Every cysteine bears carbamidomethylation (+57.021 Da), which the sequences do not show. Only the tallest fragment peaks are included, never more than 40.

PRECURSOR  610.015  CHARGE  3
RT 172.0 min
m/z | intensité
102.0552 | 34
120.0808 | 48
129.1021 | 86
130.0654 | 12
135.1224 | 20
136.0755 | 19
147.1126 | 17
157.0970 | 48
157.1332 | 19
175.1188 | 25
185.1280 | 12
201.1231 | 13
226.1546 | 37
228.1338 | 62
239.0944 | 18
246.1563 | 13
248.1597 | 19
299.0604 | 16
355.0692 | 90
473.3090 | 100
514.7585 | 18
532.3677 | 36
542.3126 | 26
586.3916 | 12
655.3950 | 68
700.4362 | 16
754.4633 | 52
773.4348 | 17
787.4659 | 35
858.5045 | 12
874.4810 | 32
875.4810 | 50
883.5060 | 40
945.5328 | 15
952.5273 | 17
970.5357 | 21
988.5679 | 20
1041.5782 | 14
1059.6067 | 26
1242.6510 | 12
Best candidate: (ac)-MLRVIVESASNIPKTK
Probability correct: 99%
Modified residues: acetylation on the N-terminus
Elemental formula: C80H142N22O24S
Monoisotopic mass: 1827.0288 Da
Intensity explained: 48%
From protein: Myoferlin (MYOF, Q9NZM1)
Protein positions: 1-16
Species: Homo sapiens
Ions assigned: 102.0552 is imm. E; 129.1021 is y1-H2O; 147.1126 is y1; 248.1597 is y2; 473.3090 is y4; 542.3126 is b4; 586.3916 is y5; 655.3950 is b5; 700.4362 is y6; 754.4633 is b6; 787.4659 is y7; 858.5045 is y8; 883.5060 is b7; 945.5328 is y9; 952.5273 is b8-H2O; 970.5357 is b8; 1041.5782 is b9; 1242.6510 is b11

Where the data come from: The sample is from Homo sapiens. Protease for the digest: trypsin. Spectra were acquired by HCD fragmentation.